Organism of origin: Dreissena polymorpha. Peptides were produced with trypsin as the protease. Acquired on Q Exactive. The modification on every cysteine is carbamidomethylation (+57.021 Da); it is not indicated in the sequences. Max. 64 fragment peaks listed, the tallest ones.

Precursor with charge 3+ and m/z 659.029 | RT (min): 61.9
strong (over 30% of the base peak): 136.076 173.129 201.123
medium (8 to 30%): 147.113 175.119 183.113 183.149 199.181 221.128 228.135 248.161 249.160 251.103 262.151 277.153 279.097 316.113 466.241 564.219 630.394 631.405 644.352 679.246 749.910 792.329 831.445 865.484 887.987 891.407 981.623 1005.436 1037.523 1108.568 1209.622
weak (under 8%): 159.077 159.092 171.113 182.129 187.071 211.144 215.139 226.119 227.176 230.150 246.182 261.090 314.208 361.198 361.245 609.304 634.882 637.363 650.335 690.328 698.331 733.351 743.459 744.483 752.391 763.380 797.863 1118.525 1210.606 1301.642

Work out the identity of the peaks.
136.076 -> immonium Y; 147.113 -> y1; 173.129 -> a2; 183.113 -> b2-H2O; 201.123 -> b2; 230.150 -> y2-H2O; 248.161 -> y2; 314.208 -> b3; 361.245 -> y3; 634.882 -> y11^2+; 749.910 -> y13^2+; 831.445 -> y14^2+; 887.987 -> y15^2+

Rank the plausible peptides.
  SILYDDSSIHKIELITK, 0.99
Further peaks fit a co-eluting peptide: LIDYMETAGDIDQSKFK, 3+, precursor 658.66. Ions: 227.176 -> b2; 637.363 -> y5; 752.391 -> y6; 865.484 -> y7; 1037.523 -> y9; 1108.568 -> y10